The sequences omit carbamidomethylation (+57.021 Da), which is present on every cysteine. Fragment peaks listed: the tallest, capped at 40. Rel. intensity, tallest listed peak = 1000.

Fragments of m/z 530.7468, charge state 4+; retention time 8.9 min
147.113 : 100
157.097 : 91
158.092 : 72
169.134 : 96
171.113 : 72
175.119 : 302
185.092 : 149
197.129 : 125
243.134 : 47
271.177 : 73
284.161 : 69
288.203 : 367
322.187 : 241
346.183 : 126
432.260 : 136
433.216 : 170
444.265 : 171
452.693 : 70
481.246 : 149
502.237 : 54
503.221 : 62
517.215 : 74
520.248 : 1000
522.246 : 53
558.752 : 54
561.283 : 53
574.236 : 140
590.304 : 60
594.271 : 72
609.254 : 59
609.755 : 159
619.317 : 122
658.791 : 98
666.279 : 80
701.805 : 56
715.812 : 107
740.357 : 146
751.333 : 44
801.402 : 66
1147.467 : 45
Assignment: VPSPPDEHQEAENAVSSGNR (0.99)
Modifications: none | Precursor error: +0.7 ppm | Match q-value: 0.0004 | Protein: Nucleolar and spindle-associated protein 1 (NUSAP1, Q9BXS6) | Neutral mass: 2118.958 Da | Order not fixed by the main ion series: V1-P2, P4-E10, G18-N19
Annotated peaks: {"520.248": "y5", "175.119": "y1", "433.216": "y4", "185.092": "int. PS", "346.183": "y3", "197.129": "b2", "619.317": "y6", "715.812": "b13(2+)", "658.791": "b12(2+)", "169.134": "a2", "157.097": "int. PS-CO", "594.271": "b11(2+)", "158.092": "y1-NH3", "171.113": "int. AV", "284.161": "b3", "503.221": "y5-NH3", "502.237": "y5-H2O", "558.752": "b10(2+)", "751.333": "b14(2+)"}

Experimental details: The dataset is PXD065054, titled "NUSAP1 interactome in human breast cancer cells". This one is from Homo sapiens. Sample conditions: strain: MDA-MB-231; material: cell lysate; genotype: stable Flag-NUSAP1 expression; health: triple-negative breast cancer; treatment: MG132; dose: 10 µM; time: 6 h; extract: anti-Flag immunoprecipitation. Protein cleavage by trypsin. These are HCD spectra acquired on Q Exactive HF.